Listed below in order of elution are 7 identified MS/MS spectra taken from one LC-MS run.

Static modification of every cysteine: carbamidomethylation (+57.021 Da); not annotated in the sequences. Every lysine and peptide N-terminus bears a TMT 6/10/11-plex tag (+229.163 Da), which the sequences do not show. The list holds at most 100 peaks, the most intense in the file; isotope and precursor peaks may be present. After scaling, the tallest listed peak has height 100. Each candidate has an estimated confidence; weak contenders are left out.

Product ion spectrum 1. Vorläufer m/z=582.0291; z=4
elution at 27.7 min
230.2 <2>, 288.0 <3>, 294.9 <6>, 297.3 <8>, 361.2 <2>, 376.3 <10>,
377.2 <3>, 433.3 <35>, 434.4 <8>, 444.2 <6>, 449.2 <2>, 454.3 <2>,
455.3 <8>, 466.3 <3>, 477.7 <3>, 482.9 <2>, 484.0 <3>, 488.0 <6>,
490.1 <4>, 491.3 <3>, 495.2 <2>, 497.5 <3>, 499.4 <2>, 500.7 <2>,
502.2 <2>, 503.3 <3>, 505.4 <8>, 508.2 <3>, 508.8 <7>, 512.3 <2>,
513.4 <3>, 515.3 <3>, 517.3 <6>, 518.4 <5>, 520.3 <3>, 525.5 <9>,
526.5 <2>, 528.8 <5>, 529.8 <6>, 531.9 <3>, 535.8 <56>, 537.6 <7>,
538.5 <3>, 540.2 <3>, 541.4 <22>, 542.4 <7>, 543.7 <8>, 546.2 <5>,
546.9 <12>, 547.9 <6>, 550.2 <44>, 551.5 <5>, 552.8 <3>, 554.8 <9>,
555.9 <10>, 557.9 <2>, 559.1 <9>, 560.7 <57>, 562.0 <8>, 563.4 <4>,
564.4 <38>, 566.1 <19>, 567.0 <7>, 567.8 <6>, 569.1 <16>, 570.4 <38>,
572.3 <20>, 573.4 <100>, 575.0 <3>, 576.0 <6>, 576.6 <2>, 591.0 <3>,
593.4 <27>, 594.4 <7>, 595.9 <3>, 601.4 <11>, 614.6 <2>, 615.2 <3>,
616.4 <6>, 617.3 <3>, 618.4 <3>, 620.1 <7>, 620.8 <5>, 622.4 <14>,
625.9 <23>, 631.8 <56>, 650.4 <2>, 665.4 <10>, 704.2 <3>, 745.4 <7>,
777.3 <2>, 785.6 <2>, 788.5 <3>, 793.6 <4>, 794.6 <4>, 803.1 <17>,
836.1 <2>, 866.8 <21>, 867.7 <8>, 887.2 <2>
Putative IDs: {"VHTGERPYCCDQCGK": "near certain, 99%"}
Formula: C90[13C]8H155N27[15N]2O30S3 | Bonds covered: 7 of 14 | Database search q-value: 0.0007 | Taxon: Homo sapiens
Marked peaks: 297.3 (y3++), 376.3 (y1), 433.3 (y2), 434.4 (y2 isotope), 455.3 (b6++), 466.3 (b2), 535.8 (b11+++), 593.4 (y3), 594.4 (y3 isotope), 631.8 (b13+++), 665.4 (b9++), 803.1 (b11++), 866.8 (b12++)

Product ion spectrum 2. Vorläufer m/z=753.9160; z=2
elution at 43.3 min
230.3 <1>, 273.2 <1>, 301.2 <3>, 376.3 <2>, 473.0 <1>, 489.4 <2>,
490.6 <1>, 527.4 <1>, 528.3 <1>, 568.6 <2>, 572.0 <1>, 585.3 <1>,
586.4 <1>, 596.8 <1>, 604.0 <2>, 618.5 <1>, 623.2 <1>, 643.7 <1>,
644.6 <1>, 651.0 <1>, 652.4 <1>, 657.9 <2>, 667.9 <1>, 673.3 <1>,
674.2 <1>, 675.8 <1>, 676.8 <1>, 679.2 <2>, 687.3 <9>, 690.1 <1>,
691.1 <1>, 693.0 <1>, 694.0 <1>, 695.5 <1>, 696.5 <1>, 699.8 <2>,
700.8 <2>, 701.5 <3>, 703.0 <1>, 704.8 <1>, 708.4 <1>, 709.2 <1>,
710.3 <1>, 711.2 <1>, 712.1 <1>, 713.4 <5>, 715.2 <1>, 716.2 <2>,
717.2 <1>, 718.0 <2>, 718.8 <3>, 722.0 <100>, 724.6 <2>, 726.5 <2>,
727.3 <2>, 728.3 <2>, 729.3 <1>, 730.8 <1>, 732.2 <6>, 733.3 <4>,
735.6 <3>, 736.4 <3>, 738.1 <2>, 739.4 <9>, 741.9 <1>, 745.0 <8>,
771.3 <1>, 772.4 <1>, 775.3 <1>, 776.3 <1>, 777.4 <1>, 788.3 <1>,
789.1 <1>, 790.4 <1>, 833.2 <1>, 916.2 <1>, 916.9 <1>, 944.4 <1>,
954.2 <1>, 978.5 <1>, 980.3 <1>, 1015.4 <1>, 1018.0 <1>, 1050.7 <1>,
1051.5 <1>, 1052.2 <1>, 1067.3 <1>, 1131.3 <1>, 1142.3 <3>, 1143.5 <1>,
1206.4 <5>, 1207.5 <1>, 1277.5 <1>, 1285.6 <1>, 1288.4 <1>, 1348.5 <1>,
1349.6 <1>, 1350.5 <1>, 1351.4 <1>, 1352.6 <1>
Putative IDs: {"APEM[+15.9949]TNELK": "very likely, 90%"}
Formula: C59[13C]8H113N13[15N]2O21S | Bonds covered: 2 of 8 | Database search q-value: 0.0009 | Taxon: Homo sapiens
Marked peaks: 301.2 (b1), 376.3 (y1), 604.0 (y8++), 745.0 (precursor-H2O++), 1206.4 (y8), 1207.5 (y8 isotope)

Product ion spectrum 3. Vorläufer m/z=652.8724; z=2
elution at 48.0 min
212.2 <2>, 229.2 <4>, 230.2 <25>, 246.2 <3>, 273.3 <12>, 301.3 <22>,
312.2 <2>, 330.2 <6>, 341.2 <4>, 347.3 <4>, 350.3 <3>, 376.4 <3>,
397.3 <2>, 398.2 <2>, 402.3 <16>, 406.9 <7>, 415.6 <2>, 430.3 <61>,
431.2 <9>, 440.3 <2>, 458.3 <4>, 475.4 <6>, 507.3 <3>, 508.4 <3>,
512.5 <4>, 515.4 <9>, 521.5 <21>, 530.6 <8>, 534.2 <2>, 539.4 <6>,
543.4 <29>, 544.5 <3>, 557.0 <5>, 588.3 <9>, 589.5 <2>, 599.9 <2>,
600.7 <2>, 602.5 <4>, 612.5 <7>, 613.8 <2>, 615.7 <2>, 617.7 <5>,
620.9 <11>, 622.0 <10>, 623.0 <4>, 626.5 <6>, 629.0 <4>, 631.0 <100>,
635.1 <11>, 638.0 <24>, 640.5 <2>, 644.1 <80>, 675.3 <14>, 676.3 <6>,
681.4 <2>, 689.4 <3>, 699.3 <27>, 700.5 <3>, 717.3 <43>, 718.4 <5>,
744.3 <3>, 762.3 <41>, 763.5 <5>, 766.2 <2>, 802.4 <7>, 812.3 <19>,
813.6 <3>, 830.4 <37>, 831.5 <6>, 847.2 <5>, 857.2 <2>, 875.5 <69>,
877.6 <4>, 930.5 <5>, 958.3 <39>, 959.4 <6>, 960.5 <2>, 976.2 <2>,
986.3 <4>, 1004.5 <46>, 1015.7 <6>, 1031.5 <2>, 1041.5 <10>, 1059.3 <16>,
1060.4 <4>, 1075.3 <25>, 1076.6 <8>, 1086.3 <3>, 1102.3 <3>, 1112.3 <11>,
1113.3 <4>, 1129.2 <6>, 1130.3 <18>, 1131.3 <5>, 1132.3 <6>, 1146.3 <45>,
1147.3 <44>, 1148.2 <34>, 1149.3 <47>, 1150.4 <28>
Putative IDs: {"AELSSLQTAR": "near certain, 99%"}
Formula: C52[13C]4H98N15[15N]O19 | Bonds covered: 9 of 9 | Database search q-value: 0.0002 | Taxon: Homo sapiens
Marked peaks: 246.2 (y2), 273.3 (a1), 301.3 (b1), 347.3 (y3), 402.3 (a2), 430.3 (b2), 431.2 (b2 isotope), 475.4 (y4), 515.4 (a3), 543.4 (b3), 544.5 (b3 isotope), 588.3 (y5), 589.5 (y5 isotope), 644.1 (precursor-H2O++), 675.3 (y6), 676.3 (y6 isotope), 699.3 (b5-H2O), 700.5 (b5-H2O isotope), 717.3 (b5), 718.4 (b5 isotope), 744.3 (y7-H2O), 762.3 (y7), 763.5 (y7 isotope), 812.3 (b6-H2O), 830.4 (b6), 831.5 (b6 isotope), 875.5 (y8), 958.3 (b7), 959.4 (b7 isotope), 1004.5 (y9), 1041.5 (b8-H2O), 1059.3 (b8), 1060.4 (b8 isotope), 1130.3 (b9), 1131.3 (b9 isotope)

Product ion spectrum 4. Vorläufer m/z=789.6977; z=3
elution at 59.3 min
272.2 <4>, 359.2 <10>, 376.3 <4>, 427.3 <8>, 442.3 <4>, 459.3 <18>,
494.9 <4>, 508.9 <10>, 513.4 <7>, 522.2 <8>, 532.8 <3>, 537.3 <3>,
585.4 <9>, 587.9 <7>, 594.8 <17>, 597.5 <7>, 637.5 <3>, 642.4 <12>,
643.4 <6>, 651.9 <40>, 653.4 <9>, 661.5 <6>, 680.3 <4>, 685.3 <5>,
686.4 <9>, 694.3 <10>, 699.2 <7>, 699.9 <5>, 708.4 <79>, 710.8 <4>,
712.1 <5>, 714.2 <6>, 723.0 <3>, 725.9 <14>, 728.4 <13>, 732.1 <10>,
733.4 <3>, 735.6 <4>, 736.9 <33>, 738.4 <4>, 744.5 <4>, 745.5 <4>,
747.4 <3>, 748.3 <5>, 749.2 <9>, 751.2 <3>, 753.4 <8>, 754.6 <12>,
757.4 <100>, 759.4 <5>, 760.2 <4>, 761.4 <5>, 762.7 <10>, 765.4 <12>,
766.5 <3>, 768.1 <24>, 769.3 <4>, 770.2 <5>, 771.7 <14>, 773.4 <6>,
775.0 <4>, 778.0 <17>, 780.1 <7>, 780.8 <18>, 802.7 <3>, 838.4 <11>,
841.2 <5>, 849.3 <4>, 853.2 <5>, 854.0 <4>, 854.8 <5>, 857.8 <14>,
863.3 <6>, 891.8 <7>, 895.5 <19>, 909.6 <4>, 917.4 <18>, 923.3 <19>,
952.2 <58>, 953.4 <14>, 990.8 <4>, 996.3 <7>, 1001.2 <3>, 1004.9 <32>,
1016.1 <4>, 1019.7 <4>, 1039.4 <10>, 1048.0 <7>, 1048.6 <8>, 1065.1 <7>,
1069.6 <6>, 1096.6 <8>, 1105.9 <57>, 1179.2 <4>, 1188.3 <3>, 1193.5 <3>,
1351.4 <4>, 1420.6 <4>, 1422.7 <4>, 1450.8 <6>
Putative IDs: {"HSMGPGGYGDNLGGGQMYSPR": "near certain, 99%"}
Formula: C97[13C]4H152N29[15N]O32S2 | Bonds covered: 14 of 20 | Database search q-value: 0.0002 | Taxon: Homo sapiens
Marked peaks: 272.2 (y2), 359.2 (y3), 427.3 (b7++), 508.9 (b8++), 522.2 (y4), 585.4 (b3), 594.8 (b10++), 642.4 (b4), 643.4 (b4 isotope), 651.9 (b11++), 653.4 (y5), 708.4 (b12++), 736.9 (b13++), 765.4 (b14++), 838.4 (y7), 857.8 (b16++), 895.5 (y8), 923.3 (b17++), 952.2 (y9), 953.4 (y9 isotope), 1001.2 (y20++), 1004.9 (b18++), 1039.4 (b19-H2O++)

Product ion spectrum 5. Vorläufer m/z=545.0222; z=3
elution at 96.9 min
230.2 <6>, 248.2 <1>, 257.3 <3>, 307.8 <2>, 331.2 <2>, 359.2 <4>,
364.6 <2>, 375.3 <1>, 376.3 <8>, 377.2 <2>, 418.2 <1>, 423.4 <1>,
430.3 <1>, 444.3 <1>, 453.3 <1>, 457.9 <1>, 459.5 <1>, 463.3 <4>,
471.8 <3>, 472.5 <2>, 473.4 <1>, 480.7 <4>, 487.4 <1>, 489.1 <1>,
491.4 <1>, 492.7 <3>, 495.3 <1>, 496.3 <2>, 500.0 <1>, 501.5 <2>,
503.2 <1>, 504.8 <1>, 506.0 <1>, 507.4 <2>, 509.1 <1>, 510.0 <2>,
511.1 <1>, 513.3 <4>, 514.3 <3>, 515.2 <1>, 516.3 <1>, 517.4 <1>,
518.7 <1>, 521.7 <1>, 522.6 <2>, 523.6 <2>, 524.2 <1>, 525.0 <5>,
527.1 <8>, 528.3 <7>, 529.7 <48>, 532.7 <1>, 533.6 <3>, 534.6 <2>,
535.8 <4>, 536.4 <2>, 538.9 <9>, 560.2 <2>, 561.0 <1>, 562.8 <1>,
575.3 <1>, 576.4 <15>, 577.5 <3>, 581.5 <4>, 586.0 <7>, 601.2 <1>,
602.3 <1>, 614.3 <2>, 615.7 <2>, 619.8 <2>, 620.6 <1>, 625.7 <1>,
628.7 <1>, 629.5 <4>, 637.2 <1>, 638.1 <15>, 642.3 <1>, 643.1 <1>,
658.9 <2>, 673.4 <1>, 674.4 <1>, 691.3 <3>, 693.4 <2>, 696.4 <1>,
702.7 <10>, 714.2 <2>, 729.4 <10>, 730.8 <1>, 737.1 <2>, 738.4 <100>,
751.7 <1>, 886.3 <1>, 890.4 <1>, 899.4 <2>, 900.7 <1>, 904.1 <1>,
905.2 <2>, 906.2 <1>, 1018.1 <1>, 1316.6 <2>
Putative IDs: {"ELLKDLSK": "near certain, 99%"}
Formula: C66[13C]12H136N13[15N]3O20 | Bonds covered: 7 of 7 | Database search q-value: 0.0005 | Taxon: Homo sapiens
Marked peaks: 359.2 (b1), 376.3 (y1), 377.2 (y1 isotope), 463.3 (y2), 471.8 (b4++), 525.0 (y5++), 529.7 (b5++), 538.9 (precursor-H2O+++), 576.4 (y3), 577.5 (y3 isotope), 581.5 (y6++), 586.0 (b6++), 638.1 (y7++), 691.3 (y4)

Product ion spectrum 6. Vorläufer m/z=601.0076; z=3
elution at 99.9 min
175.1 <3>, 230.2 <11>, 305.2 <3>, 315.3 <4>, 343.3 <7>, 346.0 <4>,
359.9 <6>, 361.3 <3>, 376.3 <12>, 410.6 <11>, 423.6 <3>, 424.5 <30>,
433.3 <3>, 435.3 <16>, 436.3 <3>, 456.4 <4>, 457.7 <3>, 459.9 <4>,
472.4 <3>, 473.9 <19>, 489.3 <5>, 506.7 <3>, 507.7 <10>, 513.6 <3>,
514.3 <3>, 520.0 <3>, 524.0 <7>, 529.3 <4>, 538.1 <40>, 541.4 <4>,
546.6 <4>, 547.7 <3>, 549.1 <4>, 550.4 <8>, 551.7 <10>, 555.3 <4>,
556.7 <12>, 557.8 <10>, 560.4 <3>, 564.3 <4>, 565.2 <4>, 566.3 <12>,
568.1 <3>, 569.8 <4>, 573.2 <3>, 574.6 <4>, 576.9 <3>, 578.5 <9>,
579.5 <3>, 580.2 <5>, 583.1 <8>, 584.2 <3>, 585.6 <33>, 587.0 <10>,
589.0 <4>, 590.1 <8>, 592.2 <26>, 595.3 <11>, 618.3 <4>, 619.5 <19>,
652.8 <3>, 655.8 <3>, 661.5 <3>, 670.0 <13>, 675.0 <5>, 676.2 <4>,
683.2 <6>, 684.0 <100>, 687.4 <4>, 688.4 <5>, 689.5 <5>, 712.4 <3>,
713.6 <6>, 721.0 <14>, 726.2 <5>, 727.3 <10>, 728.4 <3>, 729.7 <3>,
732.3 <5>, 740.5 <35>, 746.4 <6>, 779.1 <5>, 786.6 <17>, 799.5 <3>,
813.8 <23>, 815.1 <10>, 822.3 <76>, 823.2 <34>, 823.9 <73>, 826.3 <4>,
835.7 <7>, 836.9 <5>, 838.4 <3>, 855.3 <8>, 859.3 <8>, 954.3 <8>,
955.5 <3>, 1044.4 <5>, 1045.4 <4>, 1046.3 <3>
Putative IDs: {"MKEVQYEIFR": "near certain, 99%"}
Formula: C77[13C]8H135N17[15N]2O21S | Bonds covered: 8 of 9 | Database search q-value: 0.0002 | Taxon: Homo sapiens
Marked peaks: 175.1 (y1), 361.3 (b1), 424.5 (b3++), 435.3 (y3), 436.3 (y3 isotope), 473.9 (b4++), 538.1 (b5++), 564.3 (y4), 595.3 (precursor-H2O+++), 619.5 (b6++), 684.0 (b7++), 721.0 (y9++), 727.3 (y5), 728.4 (y5 isotope), 740.5 (b8++), 813.8 (b9++), 855.3 (y6)

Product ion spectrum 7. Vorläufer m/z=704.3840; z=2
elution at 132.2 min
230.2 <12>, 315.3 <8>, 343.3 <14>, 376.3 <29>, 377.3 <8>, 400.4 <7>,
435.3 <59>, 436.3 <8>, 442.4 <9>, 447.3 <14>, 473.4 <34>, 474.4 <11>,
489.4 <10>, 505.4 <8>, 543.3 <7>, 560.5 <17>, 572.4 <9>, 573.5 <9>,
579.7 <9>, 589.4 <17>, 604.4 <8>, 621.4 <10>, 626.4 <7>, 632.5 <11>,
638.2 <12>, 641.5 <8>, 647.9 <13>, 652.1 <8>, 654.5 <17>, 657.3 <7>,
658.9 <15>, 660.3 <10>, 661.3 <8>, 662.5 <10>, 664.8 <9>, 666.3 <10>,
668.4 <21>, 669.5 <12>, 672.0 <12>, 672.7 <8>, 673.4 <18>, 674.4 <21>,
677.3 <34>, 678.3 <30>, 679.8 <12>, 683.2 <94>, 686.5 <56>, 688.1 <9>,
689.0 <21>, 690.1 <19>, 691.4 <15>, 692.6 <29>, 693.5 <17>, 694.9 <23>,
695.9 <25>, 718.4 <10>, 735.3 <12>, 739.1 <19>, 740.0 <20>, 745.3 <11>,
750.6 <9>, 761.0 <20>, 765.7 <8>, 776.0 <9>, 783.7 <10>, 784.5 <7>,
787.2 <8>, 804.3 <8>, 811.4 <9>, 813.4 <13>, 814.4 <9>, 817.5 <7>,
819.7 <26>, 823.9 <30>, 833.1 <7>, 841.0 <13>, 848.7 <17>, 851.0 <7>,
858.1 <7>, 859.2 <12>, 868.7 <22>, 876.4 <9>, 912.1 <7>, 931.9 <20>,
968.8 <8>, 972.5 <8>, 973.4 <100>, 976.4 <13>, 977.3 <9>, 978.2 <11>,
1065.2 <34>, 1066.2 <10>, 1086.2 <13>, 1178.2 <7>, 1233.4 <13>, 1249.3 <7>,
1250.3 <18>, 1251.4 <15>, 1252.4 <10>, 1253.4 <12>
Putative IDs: {"IGCLNADIFR": "near certain, 99%"}
Formula: C59[13C]4H103N16[15N]O17S | Bonds covered: 6 of 9 | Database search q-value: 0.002 | Taxon: Homo sapiens
Marked peaks: 315.3 (a1), 343.3 (b1), 400.4 (b2), 435.3 (y3), 436.3 (y3 isotope), 543.3 (b3-NH3), 560.5 (b3), 604.4 (y5-NH3), 621.4 (y5), 673.4 (b4), 735.3 (y6), 973.4 (b7), 1065.2 (y9), 1066.2 (y9 isotope)

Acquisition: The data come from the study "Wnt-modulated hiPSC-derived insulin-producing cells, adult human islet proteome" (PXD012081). Sample: Homo sapiens. The study tests whether modulating Wnt signalling (WNT3A, WNT4, WNT5A, WNT5B, WNT5A plus WNT5B, or the tankyrase inhibitor G007-LK) helps hiPSC-derived stage 7 insulin-producing cells mature toward adult human islets. Cells from three hiPSC lines at stages S6, S7 day 7, S7 day 14 and Wnt-modulated S7 cells, together with pooled adult human islets, were compared by TMT 11-plex global proteomics. Each LC-MS run is one basic-pH fraction of a multiplexed pool, so each run holds all conditions. Sample conditions: run type: fraction series; material: hiPSC-derived pancreatic endocrine cells and adult pancreatic islets (mixed in TMT pool); extract: basic pH reversed-phase peptide fraction. Proteins were cut into peptides with trypsin. These are CID spectra acquired on Orbitrap Fusion. Expect fragment mass errors of up to 0.5 m/z.